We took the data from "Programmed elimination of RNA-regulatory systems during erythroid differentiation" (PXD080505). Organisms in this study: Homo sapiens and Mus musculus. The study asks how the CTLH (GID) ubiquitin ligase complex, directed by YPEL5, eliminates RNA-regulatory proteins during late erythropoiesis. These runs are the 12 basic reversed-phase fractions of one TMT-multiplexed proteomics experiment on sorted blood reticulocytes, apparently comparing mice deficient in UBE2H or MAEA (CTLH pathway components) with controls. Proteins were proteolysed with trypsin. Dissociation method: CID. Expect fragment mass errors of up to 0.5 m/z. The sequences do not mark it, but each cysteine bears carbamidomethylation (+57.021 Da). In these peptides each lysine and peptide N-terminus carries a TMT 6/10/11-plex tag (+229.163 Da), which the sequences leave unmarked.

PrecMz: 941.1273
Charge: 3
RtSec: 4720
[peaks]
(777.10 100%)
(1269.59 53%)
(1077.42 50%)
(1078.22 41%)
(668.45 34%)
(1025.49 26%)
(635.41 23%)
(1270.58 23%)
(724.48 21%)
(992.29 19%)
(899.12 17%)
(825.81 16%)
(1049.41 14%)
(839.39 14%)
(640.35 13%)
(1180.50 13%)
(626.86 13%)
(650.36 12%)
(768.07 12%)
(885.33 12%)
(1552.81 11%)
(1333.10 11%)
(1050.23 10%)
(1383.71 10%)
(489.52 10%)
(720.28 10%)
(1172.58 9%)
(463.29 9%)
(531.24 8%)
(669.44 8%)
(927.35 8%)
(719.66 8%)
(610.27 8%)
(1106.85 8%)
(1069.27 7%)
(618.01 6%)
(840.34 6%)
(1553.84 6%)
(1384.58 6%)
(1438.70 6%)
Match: TISHPPDMSGWNPFGEDNFSK, probability 99%
Modified residues: only the fixed ones; Elemental formula: C121[13C]8H187N29[15N]2O38S; Calculated monoisotopic mass: 2820.3583 Da; Precursor mass error: +0.6 ppm; Matched intensity: 84%; From protein: BMP-2-inducible protein kinase (Bmp2k, Q91Z96); Location: 601-621; Protein's organism: Mus musculus; Residues whose order the peaks leave open: T1-S3, P5-D7, M8-G10, S20-K21
Fragment assignments: 463.29 = y2, 610.27 = y3, 724.48 = y4, 839.39 = y5, 1025.49 = y7, 1172.58 = y8, 1269.59 = y9, 635.41 = y9²⁺, 1383.71 = y10, 1077.42 = y17²⁺, 531.24 = b3, 668.45 = b4, 489.52 = b7²⁺, 626.86 = b10²⁺, 1438.70 = b11, 720.28 = b11²⁺, 1552.81 = b12, 777.10 = b12²⁺, 899.12 = b14²⁺, 927.35 = b15²⁺, 992.29 = b16²⁺, 1049.41 = b17²⁺, 1106.85 = b18²⁺, 1069.27 = y17-NH3²⁺, 650.36 = b4-H2O, 618.01 = b10-H2O²⁺, 768.07 = b12-H2O²⁺, 1180.50 = b19²⁺ or y19-H2O²⁺, 669.44 = b4 M+1, 840.34 = y5 M+1, 1270.58 = y9 M+1, 1384.58 = y10 M+1, 1553.84 = b12 M+1